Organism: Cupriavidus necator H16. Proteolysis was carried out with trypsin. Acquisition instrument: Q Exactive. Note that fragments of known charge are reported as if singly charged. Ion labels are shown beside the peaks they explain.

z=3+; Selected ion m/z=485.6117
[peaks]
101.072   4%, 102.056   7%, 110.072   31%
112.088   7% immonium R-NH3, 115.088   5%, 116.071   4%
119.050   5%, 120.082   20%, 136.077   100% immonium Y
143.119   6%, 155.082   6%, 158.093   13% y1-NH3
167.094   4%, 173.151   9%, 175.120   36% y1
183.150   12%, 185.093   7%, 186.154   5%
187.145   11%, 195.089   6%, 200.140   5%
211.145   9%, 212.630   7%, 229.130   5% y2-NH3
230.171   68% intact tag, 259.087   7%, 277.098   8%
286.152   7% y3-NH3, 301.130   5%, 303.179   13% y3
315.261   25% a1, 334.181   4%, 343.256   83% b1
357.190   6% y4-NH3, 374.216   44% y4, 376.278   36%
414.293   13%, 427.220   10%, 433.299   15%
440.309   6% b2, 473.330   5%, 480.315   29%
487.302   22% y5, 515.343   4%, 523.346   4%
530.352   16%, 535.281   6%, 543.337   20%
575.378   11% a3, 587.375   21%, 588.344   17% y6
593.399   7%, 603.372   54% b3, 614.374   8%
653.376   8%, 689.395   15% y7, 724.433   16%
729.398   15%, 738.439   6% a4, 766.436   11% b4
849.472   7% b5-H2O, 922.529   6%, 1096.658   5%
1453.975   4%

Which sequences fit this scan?
[TMT6plex]-IPYYTTIAGAR
Certainty: near certain, 99%

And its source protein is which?
Carbamoyl phosphate synthase large chain (carB2, Q0K8Y0), residues 1047 to 1057.